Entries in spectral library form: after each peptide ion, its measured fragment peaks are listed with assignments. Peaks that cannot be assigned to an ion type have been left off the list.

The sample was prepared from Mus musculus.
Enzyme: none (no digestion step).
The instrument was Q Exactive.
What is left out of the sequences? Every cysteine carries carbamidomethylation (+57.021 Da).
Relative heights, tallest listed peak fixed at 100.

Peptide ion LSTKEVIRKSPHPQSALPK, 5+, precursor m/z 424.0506
110.0719 3 immonium H
129.1025 23 y1-H2O
130.0865 3 y1-NH3
147.1125 6 y1
159.0764 3 internal SA
161.0921 3 internal ST-CO
173.1284 3 a2
189.0871 2 internal ST
201.1229 3 b2
226.1189 3 internal PQ
226.1544 7 y2-H2O
244.1653 23 y2
357.2493 2 y3
384.1878 2 internal PQSA
515.3217 5 y5
563.3312 1 b10-NH3^2+
643.3734 2 y6
740.4269 29 y7
1002.0753 10 y18^2+
1376.7933 11 b12
1601.9216 10 b14
1671.9382 7 b15-NH3
1686.9749 11 y15
1688.9509 22 b15
1741.9713 16 b16-H2O
1759.9684 46 b16
1815.0583 12 y16
1916.1107 12 y17
1985.0956 14 y18-H2O
2003.1428 100 y18
P(correct): 99%